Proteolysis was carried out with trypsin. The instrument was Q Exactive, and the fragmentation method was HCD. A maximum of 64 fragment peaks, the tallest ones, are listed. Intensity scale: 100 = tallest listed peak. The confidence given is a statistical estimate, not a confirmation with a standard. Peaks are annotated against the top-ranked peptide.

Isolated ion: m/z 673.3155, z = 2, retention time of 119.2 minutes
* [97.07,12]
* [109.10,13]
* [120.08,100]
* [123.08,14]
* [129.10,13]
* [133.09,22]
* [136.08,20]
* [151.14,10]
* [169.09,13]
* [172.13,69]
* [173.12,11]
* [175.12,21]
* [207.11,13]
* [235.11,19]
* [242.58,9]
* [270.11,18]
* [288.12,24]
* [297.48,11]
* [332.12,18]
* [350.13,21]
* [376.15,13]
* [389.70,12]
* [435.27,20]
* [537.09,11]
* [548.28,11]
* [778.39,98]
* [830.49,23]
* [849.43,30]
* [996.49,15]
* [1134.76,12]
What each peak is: F immonium at 120.08, y6 at 778.39, y7 at 849.43, b3 at 350.13, y1 at 175.12, y3 at 435.27, b2 at 235.11, b3-H2O at 332.12, y8 at 996.49, a2 at 207.11, y6++ at 389.70
Ranked matches:
* FSDFAPMDFLR | 99%
Error: -0.6 ppm | Explained intensity: 53% | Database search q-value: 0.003 | Observed mass: 1344.616 Da | Order taken from the database: F1-S2, P6-D8, F9-L10